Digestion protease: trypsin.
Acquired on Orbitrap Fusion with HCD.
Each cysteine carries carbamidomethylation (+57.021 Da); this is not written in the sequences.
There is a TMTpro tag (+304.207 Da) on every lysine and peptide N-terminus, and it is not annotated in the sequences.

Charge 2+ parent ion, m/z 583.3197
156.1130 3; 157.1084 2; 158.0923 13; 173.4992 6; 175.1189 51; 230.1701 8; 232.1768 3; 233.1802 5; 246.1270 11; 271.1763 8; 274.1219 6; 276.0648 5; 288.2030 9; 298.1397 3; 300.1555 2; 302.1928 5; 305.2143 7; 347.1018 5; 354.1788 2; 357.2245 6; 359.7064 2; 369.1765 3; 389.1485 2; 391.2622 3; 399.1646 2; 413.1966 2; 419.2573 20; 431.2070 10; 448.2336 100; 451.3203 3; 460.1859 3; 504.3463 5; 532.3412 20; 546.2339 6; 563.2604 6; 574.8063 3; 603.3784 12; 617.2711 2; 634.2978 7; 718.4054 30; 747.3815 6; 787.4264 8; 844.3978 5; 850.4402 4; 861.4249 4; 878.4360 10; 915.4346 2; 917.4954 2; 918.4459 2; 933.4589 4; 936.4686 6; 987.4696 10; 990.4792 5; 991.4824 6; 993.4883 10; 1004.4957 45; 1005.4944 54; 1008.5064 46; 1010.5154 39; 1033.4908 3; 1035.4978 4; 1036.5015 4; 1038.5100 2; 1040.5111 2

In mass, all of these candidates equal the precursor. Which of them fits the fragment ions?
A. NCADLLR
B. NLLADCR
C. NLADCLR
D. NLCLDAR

C - NLADCLR.

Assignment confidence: firm
Labelled peaks:
175.1189: y1
288.2030: y2
448.2336: y3
563.2604: y4
634.2978: y5
747.3815: y6
419.2573: b1
532.3412: b2
603.3784: b3
718.4054: b4
878.4360: b5
157.1084: y1-18
158.0923: y1-17
271.1763: y2-17
431.2070: y3-17
546.2339: y4-17
617.2711: y5-17
391.2622: a1
504.3463: a2
850.4402: a5
574.8063: precursor-17^2
246.1270: CL-28 internal
274.1219: CL internal
276.0648: DC internal
300.1555: LAD internal
347.1018: ADC internal
389.1485: DCL internal
460.1859: LADC internal
305.2143: intact tag